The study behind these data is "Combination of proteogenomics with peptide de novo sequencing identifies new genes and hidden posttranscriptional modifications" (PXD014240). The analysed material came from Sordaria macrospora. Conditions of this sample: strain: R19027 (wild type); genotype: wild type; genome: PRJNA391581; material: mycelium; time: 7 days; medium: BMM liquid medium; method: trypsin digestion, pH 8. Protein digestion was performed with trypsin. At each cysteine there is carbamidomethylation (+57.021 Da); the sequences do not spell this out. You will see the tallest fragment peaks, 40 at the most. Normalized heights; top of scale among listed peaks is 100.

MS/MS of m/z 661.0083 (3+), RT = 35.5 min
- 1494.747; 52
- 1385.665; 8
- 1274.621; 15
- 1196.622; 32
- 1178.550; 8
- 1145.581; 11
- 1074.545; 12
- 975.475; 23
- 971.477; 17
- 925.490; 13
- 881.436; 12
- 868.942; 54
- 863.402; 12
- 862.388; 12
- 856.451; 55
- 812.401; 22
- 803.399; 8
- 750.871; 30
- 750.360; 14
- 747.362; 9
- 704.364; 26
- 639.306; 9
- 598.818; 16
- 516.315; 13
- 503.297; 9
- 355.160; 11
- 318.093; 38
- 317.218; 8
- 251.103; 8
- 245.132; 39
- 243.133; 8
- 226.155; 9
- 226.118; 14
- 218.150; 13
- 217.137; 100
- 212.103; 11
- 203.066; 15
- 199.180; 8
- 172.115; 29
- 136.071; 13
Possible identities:
* MLLESPNPKDPQDAQVAK (near certain)
Modified residues: none | Molecular formula: C85H141N23O29S | Calculated mass: 1979.9986 Da | Precursor mass error: +2.2 ppm | Protein's organism: Sordaria macrospora | Observed mass: 1980.003 Da | Order taken from the database: P6-N7, P8-K9, P11-D13, A14-Q15, A17-K18
What each peak is: y2 +AK 218.150, y3 +V 317.218, y5 +AQ 516.315, y8 +PQD 856.451, y9 +D 971.477, y11 +PK 1196.622, y11(2+) 598.818, y13(2+) +PN 704.364, y14 +S 1494.747, y15(2+) +E 812.401, y16(2+) +L 868.942, y17(2+) +L 925.490, b2 +ML 245.132, y15-H2O(2+) 803.399, a2 217.137, PN internal 212.103, PQ internal 226.118, PK internal 226.155, LE internal 243.133, PQDAQV internal 639.306
Another precursor seems to contribute: SDDYPQEAVLDEDAKER (3+, m/z 660.63): b2 203.066, b3 318.093, y4 503.297, y6 747.362, y7 862.388, y8 975.475, y9 1074.545, y10 1145.581, y11 1274.621